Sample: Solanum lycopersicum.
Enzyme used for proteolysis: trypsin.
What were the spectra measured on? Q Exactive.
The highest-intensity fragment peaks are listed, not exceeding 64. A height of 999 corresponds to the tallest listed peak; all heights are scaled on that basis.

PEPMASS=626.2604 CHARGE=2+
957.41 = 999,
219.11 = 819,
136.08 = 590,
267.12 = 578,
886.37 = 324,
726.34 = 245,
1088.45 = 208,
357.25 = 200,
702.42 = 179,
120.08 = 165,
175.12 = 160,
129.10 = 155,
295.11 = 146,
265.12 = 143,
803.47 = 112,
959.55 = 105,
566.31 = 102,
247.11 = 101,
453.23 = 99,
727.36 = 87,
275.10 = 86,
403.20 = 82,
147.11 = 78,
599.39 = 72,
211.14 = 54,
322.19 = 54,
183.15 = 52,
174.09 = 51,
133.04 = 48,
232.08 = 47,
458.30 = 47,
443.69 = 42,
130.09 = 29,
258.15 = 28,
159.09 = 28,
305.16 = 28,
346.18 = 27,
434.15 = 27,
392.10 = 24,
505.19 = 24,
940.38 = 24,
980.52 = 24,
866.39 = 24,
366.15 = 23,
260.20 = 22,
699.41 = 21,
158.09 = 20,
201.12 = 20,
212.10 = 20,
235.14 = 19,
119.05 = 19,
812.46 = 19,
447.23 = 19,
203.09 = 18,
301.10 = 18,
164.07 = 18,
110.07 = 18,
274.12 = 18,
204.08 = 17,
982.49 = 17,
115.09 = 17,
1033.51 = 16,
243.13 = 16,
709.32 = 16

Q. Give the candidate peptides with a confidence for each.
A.
* YMAC[Carbamidomethyl]C[Carbamidomethyl]LMFR, very strong

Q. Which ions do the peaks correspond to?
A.
m/z 120.08: F immonium
m/z 133.04: C(cam) immonium
m/z 136.08: Y immonium
m/z 158.09: y1-NH3+
m/z 175.12: y1+
m/z 203.09: internal MA
m/z 204.08: internal AC[Carbamidomethyl]-CO
m/z 232.08: internal AC[Carbamidomethyl]
m/z 267.12: a2+
m/z 274.12: internal C[Carbamidomethyl]L
m/z 295.11: b2+
m/z 305.16: y2-NH3+
m/z 322.19: y2+
m/z 366.15: b3+
m/z 392.10: internal AC[Carbamidomethyl]C[Carbamidomethyl]
m/z 434.15: internal C[Carbamidomethyl]C[Carbamidomethyl]L
m/z 443.69: y6++
m/z 453.23: y3+
m/z 505.19: internal AC[Carbamidomethyl]C[Carbamidomethyl]L
m/z 566.31: y4+
m/z 709.32: y5-NH3+
m/z 726.34: y5+
m/z 886.37: y6+
m/z 940.38: y7-NH3+
m/z 957.41: y7+
m/z 1088.45: y8+